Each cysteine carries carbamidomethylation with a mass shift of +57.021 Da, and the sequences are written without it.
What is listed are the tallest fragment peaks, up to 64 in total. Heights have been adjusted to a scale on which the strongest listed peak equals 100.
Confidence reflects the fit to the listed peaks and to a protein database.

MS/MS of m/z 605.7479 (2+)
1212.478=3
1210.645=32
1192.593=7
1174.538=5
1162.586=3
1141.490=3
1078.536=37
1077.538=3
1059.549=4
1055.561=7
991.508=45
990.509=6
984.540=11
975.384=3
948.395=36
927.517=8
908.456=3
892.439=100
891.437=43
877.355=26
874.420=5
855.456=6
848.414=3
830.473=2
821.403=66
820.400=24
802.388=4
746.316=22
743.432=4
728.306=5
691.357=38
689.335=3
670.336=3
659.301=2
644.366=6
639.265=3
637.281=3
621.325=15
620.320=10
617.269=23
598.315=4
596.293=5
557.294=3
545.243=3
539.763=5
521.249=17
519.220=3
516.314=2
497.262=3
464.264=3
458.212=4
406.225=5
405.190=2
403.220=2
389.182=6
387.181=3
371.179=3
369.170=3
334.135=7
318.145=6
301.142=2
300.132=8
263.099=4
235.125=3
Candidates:
- DFAMEPDEEK (almost certain)
Modified residues: none; Calculated monoisotopic mass: 1209.4860 Da; Precursor error: -3.9 ppm; Intensity explained: 19%; Bond coverage: 5 of 9; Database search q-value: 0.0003; Source protein: General negative regulator of transcription subunit 1 (PDIGIT_LOCUS13546, A0A9W4XTS3); Protein positions: 1359-1368; Taxon: Periconia digitata; Neutral mass: 1209.481 Da; Order not fixed by the main ion series: D1-F2, P6-D7, E8-K10
Assigned peaks:
mz,ion
263.10,b2
300.13,y5-18^2
334.14,b3
387.18,y3-18
405.19,y3
617.27,y5
728.31,y6-18
746.32,y6
877.36,y7
948.40,y8
Probably co-isolated: MSVAEAVDATSK, 2+, precursor 604.79. Ions: b3 318.15, b4 389.18, y4 406.23, y5 521.25, y6 620.32, y7 691.36

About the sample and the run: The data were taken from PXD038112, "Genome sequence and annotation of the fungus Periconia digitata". Sample organism: Periconia digitata. Conditions of this sample: strain: Y3 (CNCM I-4278); material: mycelium. The protein sample was treated with trypsin for digestion. Instrument used: timsTOF Pro.